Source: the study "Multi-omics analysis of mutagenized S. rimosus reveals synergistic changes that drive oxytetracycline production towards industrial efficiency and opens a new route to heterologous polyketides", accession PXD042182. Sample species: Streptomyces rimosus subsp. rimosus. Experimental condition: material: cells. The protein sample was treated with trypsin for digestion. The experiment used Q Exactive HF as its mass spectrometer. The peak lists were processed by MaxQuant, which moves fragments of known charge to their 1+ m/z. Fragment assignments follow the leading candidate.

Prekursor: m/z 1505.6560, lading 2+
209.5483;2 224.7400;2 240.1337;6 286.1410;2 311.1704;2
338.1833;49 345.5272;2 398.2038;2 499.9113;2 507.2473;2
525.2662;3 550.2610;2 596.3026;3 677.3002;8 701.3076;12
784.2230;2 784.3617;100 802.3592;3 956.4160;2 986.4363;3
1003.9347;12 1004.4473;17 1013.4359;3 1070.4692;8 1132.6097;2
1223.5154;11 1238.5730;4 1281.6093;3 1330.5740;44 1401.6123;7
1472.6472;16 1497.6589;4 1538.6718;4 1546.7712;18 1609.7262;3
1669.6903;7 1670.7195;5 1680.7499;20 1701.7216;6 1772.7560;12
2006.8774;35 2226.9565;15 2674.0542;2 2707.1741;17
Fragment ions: 240.13 -> internal-PAA | 286.14 -> b3-H2O | 311.17 -> internal-PAAA | 338.18 -> y2 | 398.20 -> internal-PAAAS | 525.27 -> b6-H2O | 596.30 -> b7-H2O | 784.36 -> y6 | 956.42 -> y8 | 986.44 -> b11-H2O | 1003.93 -> y19²⁺ | 1004.45 -> b11 | 1013.44 -> y9 | 1070.47 -> y10 | 1238.57 -> b13 | 1330.57 -> y12 | 1401.61 -> y13 | 1472.65 -> y14 | 1538.67 -> b16 | 1609.73 -> b17 | 1680.75 -> b18 | 1701.72 -> y16 | 1772.76 -> y17 | 2006.88 -> y19 | 2226.96 -> b24 | 2707.17 -> y27
Best match: TTTPAAASSTDPHANDAAPYGGGDPYADYR, 90%
Formula: C128H184N36O49
Precursor mass error: -1.3 ppm
Protein: Probable allantoicase (alc, A0ABY3Z750)
Location: 2-31
Species: Streptomyces rimosus